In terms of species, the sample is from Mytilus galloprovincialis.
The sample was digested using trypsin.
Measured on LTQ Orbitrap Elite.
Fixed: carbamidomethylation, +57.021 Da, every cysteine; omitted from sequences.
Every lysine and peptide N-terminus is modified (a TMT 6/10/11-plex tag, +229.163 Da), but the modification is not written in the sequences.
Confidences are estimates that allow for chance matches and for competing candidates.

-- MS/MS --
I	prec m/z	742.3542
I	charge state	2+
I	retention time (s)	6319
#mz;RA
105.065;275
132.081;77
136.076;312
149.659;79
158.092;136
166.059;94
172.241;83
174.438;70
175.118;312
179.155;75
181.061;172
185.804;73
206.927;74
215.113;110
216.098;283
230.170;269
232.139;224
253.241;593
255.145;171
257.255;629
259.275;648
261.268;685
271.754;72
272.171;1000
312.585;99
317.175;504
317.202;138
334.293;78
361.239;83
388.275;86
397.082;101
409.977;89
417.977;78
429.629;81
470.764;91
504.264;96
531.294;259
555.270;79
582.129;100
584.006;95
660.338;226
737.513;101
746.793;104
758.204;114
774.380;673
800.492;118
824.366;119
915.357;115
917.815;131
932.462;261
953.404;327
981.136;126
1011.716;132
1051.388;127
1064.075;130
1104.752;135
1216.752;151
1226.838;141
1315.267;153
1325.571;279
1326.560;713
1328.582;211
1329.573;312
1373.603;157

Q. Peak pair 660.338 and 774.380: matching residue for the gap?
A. Delta = 114.042; match: asparagine (N) (residue mass 114.043).

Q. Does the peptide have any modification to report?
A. None.

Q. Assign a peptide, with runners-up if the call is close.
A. SVDENWYEGR [0.99]

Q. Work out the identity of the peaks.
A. y1 at 175.118, y2 at 232.139, y6 at 824.366, y7 at 953.404, b1 at 317.202, b3 at 531.294, b4 at 660.338, b5 at 774.380, y1-NH3 at 158.092, y2-NH3 at 215.113, a2 at 388.275, imm. Y at 136.076, intact tag at 230.170

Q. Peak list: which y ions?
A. y1, y2, y6 and y7.

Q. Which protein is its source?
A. Sorbin and SH3 domain containing 1 (MGAL_10B011021, A0A8B6EZ96), residues 251 to 260.